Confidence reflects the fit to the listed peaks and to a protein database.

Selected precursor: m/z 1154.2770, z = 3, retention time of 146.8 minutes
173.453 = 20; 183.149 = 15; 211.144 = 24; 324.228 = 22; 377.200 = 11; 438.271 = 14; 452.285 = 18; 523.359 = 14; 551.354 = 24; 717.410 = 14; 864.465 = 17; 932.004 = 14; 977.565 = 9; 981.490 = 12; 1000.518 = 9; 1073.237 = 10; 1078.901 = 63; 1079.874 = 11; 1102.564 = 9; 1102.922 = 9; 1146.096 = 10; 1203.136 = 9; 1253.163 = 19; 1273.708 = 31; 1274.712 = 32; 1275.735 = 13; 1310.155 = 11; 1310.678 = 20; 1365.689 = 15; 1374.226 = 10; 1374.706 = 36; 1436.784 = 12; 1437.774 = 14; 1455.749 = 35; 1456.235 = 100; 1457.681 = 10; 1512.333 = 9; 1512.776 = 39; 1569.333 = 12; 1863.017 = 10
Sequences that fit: {"VGAPLLYQDTIQYHPTGVAYPAQLFGALVTEK": 0.90}
Mods: none
Chemical formula: C162H246N38O46
Intensity explained: 35%
Backbone bonds with an ion: 10 of 31
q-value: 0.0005
From protein: FAD binding domain protein (CLOSTASPAR_01220, C0CW66)
Position in protein: 305-336
Measured neutral mass: 3459.809 Da
Order not fixed by the main ion series: V1-L5, D9-A19, P21-Q23, G26-V29, T30-K32
Labelled peaks:
y26^2 1455.749
y12 13C 1274.712
y12 1273.708
b6 551.354
int. PLL 324.228
y8 864.465
y25-17^2 1365.689
b5 438.271
a6 523.359
y7 717.410
y13 1436.784
y24^2 1310.155
y3 377.200
y25^2 1374.226
y9 977.565

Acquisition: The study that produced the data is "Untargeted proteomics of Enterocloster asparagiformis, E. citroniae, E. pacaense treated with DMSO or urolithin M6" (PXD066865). The sample: material: cell lysate; treatment: vehicle (DMSO); time: 4 h. Proteins were subjected to digestion with trypsin. Which instrument? Orbitrap Fusion.